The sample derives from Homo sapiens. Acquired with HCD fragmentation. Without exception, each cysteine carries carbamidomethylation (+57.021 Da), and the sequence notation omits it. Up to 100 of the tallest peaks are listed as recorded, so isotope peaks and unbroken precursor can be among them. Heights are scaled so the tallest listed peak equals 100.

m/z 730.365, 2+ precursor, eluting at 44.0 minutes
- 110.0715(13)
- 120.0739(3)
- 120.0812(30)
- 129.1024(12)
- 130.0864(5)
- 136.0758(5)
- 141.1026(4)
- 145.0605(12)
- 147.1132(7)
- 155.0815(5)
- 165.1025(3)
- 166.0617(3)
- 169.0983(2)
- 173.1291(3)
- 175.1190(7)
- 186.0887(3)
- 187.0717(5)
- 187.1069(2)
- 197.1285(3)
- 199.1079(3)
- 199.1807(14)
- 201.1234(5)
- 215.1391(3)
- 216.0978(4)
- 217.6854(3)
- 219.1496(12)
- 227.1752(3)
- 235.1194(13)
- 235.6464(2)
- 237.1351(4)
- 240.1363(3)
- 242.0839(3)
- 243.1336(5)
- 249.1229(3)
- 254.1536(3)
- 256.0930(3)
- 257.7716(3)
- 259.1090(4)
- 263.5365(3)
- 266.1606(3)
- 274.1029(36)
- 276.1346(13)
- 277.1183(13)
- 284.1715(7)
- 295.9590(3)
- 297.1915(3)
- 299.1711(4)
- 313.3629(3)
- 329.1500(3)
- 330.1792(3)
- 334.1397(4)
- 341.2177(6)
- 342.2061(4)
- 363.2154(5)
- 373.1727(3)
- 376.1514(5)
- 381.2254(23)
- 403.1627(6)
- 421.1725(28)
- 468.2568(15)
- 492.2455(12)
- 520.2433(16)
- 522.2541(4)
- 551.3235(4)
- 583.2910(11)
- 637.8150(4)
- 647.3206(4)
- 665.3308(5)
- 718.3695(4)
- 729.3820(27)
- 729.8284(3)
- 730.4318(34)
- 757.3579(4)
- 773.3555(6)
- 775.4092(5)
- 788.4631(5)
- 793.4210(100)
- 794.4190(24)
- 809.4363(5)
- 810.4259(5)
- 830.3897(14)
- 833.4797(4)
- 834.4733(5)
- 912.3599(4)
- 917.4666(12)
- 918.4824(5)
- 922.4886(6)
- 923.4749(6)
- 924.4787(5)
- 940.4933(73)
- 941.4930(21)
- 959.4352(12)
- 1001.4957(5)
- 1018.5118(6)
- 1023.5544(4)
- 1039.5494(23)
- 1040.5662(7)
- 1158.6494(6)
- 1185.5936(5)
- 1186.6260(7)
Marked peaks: y1 +K (147.1132) | y2 +H (284.1715) | y3 +P (381.2254) | y4 +S (468.2568) | y5 +D (583.2910) | y7 +PL (793.4210) | y8 +F (940.4933) | y9 +V (1039.5494) | y10 +F (1186.6260) | b2 +SG (145.0605) | b3 +E (274.1029) | b4 +F (421.1725) | b5 +V (520.2433) | y1-H2O (129.1024) | y1-NH3 (130.0864) | y2-H2O (266.1606) | y3-H2O (363.2154) | y7-H2O (775.4092) | y8-H2O (922.4886) | y8-NH3 (923.4749) | b3-H2O (256.0930) | b4-H2O (403.1627) | a5 (492.2455) | int GE (187.0717) | int PH (235.1194) | int EF-CO (249.1229) | int EF-H2O (259.1090) | int EF (277.1183) | int GEF (334.1397) | immonium H (110.0715) | immonium F (120.0812) | y7 iso1 (794.4190) | y8-NH3 iso1 (924.4787) | y8 iso1 (941.4930)
Putative peptide: SGEFVFPLDSPHK
Reliability: very high, 99%
Not ruled out: none in contention
Modifications: none
Chemical formula: C68H98N16O20
Explained intensity: 60%
Measured neutral mass: 1458.715 Da